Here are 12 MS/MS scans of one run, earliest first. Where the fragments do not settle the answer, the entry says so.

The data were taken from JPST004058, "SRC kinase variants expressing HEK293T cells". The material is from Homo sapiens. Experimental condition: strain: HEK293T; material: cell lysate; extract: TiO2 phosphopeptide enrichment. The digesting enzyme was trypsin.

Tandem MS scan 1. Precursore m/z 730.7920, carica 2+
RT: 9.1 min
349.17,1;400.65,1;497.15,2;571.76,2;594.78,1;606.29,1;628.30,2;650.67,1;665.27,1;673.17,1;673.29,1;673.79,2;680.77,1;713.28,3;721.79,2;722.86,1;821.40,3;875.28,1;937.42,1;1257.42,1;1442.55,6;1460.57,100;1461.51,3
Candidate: YGS[Phospho]HDGSSTVADGK [55%]
Peak labels:
p: 1460.57
y9: 821.40
p-H2O^2+: 721.79
y12-H3PO4^2+: 571.76
b12: 1257.42

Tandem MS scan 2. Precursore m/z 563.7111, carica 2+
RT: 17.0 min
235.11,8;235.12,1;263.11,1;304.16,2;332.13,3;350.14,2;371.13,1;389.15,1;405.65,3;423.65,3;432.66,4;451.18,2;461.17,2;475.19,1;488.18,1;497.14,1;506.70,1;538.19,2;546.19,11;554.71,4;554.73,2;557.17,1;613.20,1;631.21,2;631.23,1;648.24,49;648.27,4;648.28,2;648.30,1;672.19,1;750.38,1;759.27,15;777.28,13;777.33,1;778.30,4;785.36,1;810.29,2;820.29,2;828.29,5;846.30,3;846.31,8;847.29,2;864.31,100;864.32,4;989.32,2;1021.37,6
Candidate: DFSETY[Phospho]ER [99%]
Peak labels:
y6: 864.31
y4: 648.24
y5-H2O: 759.27
y5: 777.28
a2: 235.11
p-H2O^2+: 554.71
y6^2+: 432.66
y6-H2O^2+: 423.65
y6-H2O: 846.30
b3-H2O: 332.13
b4-H2O: 461.17
b3: 350.14
y2: 304.16
y6-NH3: 847.29
y4-NH3: 631.21
b2: 263.11
y5^2+: 389.15

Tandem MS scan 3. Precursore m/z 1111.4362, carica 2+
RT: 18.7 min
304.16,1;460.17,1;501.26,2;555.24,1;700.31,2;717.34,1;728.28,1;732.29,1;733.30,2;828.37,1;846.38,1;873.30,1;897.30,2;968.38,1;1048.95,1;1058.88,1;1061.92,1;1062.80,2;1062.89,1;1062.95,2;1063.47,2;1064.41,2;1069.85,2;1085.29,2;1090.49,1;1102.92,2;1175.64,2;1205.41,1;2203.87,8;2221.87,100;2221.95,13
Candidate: SSLVNESENQSSSSDS[Phospho]EAER [45%] or SSLVNESENQSSSS[Phospho]DSEAER [40%]
The fragments leave the site open.
Peak labels (first sequence):
p: 2221.87
b5: 501.26
p-NH3^2+: 1102.92
b7-NH3: 700.31
y2: 304.16
b8-H2O: 828.37
b8: 846.38
y7: 873.30
b7: 717.34

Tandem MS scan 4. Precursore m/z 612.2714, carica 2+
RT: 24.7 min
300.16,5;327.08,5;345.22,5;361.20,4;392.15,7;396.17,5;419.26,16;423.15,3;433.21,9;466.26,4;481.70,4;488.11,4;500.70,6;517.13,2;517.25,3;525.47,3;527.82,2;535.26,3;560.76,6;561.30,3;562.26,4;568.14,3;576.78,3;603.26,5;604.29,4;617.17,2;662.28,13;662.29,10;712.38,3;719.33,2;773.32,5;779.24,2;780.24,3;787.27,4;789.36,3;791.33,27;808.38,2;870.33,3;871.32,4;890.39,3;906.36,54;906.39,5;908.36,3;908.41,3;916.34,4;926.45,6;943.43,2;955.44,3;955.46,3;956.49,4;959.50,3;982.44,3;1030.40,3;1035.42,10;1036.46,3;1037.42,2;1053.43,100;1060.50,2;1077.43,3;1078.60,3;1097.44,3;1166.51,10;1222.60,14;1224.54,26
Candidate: GLFDEY[Phospho]GSKK [99%]
Peak labels:
y8: 1053.43
y7: 906.36
y6: 791.33
y4: 419.26
y9: 1166.51
y5: 662.29
y8-H2O: 1035.42
b4: 433.21
int FDE: 392.15
p-H2O^2+: 603.26
y6^2+: 396.17
y6-H2O: 773.32
b5: 562.26
b6-H2O: 787.27
b9: 1077.43
int EY[Phospho]GS: 517.13

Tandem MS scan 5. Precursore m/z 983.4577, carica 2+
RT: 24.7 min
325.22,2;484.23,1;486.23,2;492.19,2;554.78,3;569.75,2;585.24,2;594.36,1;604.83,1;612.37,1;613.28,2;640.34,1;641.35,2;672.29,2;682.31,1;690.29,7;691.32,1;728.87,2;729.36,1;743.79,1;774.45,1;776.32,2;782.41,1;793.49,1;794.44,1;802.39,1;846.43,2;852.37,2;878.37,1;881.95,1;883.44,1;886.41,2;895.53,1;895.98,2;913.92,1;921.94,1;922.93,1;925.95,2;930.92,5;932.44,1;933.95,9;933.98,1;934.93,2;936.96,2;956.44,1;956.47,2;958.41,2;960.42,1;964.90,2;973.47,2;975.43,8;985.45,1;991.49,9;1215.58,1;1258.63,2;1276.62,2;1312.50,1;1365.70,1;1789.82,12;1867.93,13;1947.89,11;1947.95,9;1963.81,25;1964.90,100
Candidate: KPVTVSPTT[Phospho]PTSPTEGEAS [45%] or KPVTVSPT[Phospho]TPTSPTEGEAS [30%] or KPVTVS[Phospho]PTTPTSPTEGEAS [20%]
The fragments leave the site open.
Peak labels (first sequence):
b17: 1789.82
b9: 991.49
y10: 975.43
y7: 690.29
b18^2+: 930.92
y5: 492.19
y7-H2O: 672.29
int PTSPTE: 613.28
b12: 1276.62
b3: 325.22
b17-H2O^2+: 886.41
b9-H2O: 973.47
b17-H3PO4^2+: 846.43
b14-NH3^2+: 729.36
b18-H3PO4^2+: 881.95
b18-H2O^2+: 921.94
b6-H2O: 594.36
b6: 612.37
y9: 878.37
b15^2+: 802.39

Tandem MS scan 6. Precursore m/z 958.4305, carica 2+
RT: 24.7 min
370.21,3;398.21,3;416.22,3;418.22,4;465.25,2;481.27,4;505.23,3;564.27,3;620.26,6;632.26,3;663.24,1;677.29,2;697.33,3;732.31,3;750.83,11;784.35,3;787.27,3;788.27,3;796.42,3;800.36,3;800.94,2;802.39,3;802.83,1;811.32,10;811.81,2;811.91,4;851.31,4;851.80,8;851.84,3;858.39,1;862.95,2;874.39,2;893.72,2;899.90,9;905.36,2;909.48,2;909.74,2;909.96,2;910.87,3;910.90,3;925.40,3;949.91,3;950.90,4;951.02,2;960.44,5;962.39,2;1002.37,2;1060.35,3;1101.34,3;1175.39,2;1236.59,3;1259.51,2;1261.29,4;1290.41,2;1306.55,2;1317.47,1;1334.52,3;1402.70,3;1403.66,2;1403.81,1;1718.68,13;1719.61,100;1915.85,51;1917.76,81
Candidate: SQTVPS[Phospho]PTINNSGQYSR [80%]
Peak labels:
p: 1915.85
y13^2+: 750.83
b4-H2O: 398.21
y11: 1236.59
y14^2+: 800.36
y6: 697.33
p-NH3^2+: 949.91
y8: 925.40
b12: 1306.55
b6-NH3: 663.24

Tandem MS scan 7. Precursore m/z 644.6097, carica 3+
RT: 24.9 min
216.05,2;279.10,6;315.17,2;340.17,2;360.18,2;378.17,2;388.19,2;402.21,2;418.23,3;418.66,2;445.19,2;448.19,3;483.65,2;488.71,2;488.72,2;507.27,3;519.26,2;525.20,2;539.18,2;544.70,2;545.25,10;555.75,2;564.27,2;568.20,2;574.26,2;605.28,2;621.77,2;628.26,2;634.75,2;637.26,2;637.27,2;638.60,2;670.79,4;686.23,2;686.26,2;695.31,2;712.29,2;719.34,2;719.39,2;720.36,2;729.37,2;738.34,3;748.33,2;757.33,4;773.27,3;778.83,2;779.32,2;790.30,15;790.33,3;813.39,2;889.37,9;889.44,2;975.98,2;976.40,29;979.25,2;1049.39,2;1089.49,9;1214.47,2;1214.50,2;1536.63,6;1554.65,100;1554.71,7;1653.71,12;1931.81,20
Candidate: DYVPDSY[Phospho]RHPDAFGGR [90%]
Peak labels:
y13: 1554.65
p: 1931.81
y14: 1653.71
y13-H2O: 1536.63
b2: 279.10
y5: 507.27
p-H2O^3+: 638.60
b3: 378.17
y10^2+: 628.26
y7: 719.34

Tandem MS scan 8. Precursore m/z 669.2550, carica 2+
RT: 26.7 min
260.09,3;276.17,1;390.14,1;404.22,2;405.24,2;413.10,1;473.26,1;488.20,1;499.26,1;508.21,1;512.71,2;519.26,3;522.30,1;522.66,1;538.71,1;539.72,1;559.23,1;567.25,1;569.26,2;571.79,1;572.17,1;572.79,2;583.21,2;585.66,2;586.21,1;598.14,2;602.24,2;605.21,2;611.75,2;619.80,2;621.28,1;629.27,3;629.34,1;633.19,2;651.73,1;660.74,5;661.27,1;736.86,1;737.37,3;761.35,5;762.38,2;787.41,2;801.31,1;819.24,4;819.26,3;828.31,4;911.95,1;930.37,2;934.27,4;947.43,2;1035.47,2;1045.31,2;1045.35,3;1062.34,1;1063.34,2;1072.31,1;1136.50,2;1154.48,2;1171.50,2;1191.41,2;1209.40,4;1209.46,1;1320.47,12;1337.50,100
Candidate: KFQDWY[Phospho]Y[Phospho]K [90%]
Peak labels:
p: 1337.50
p-NH3^2+: 660.74
y7: 1209.40
y5: 934.27
y4: 819.24
b4: 519.26
y6-NH3: 1045.31
b3: 404.22
b7: 1191.41
b6-H2O: 930.37
y7^2+: 605.21
b2: 276.17
y2: 390.14
y6: 1062.34
y6-H2O^2+: 522.66

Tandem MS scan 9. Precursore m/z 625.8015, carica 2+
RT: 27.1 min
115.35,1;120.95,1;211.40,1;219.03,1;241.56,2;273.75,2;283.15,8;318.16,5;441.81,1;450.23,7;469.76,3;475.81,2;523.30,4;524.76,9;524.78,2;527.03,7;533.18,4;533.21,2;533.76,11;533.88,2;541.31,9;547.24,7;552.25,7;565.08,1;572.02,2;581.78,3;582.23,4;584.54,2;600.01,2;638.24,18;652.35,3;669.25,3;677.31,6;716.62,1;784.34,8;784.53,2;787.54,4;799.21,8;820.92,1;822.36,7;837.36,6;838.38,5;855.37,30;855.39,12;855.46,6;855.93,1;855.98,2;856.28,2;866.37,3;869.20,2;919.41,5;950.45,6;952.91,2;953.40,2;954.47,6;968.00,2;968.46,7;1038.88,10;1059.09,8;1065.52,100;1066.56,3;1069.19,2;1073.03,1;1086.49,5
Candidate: ANPLAY[Phospho]GISHK [99%]
Peak labels:
y9: 1065.52
y7: 855.37
y5: 541.31
y6: 784.34
b5-NH3: 450.23
y8: 968.46
y7-H2O: 837.36
y8-H2O: 950.45
b10-H2O: 1086.49
int PLAY[Phospho]G: 582.23
y5-H2O: 523.30

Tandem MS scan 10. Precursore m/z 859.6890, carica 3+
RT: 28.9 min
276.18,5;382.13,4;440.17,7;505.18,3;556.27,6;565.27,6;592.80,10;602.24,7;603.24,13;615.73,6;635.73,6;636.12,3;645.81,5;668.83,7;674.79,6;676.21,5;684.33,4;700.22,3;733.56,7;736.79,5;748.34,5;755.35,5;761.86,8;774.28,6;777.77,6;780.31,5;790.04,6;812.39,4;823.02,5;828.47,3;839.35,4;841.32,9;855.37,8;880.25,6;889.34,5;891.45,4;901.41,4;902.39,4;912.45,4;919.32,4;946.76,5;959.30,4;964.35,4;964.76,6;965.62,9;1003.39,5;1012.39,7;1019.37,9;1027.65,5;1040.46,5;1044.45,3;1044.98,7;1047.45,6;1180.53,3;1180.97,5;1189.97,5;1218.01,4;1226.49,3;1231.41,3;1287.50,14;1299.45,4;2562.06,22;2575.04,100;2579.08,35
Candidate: KAPGSDPFMSSGQGPNGGMGDPY[Phospho]SR [90%]
Peak labels:
y12: 1287.50
y9: 1019.37
y4: 602.24
y11^2+: 615.73
b6: 556.27
y6: 774.28
y12-NH3^2+: 635.73
y17^2+: 889.34
y15^2+: 780.31
y23-NH3^2+: 1180.97
y14^2+: 736.79
b19^2+: 902.39
y3: 505.18

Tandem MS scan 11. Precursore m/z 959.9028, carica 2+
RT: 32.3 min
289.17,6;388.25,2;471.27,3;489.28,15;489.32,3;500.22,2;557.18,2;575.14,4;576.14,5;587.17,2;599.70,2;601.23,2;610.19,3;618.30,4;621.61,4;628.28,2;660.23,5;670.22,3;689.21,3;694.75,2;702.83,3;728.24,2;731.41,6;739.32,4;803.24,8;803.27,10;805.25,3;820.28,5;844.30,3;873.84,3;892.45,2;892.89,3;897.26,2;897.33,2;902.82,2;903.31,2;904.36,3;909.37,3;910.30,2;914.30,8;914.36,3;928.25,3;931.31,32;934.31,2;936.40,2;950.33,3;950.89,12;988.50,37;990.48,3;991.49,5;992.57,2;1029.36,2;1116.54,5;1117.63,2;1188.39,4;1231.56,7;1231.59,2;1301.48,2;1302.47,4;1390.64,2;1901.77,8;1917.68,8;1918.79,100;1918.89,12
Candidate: TDDY[Phospho]LDQPC[Carbamidomethyl]LETVNR [99%]
Peak labels:
p: 1918.79
y8: 988.50
b7: 931.31
y4: 489.28
p-H2O^2+: 950.89
b6: 803.24
y10: 1231.56
y6: 731.41
y2: 289.17
y9: 1116.54
b4: 575.14
b9: 1188.39
b5-H2O: 670.22
y14^2+: 909.37
y4-H2O: 471.27
int DDY[Phospho]L: 587.17
int PC[Carbamidomethyl]LE: 500.22
b10: 1301.48

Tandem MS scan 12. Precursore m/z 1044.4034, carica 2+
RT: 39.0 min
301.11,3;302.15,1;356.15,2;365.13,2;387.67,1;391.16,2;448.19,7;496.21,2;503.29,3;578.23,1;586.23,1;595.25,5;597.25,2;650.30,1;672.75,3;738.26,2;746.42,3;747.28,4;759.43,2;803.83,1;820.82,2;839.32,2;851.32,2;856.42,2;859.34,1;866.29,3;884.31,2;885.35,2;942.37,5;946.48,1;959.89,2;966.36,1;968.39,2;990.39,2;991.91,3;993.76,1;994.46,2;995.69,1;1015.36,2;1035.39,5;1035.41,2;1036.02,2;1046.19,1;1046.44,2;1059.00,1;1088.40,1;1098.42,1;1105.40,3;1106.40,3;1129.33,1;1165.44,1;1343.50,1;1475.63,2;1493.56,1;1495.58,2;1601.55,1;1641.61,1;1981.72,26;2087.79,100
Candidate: GNEFFC[Carbamidomethyl]EVDEDY[Phospho]IQDK [90%]
Peak labels:
p: 2087.79
b4: 448.19
b5: 595.25
p-H2O^2+: 1035.39
y11^2+: 747.28
y8 M+1: 1106.40
y8: 1105.40
y4: 503.29
b3: 301.11
y7: 990.39
y13-H2O^2+: 885.35
y12^2+: 820.82
b6-NH3: 738.26
b7: 884.31
b5-NH3: 578.23
y8-NH3: 1088.40
b9: 1098.42
b8-NH3: 966.36
y11: 1493.56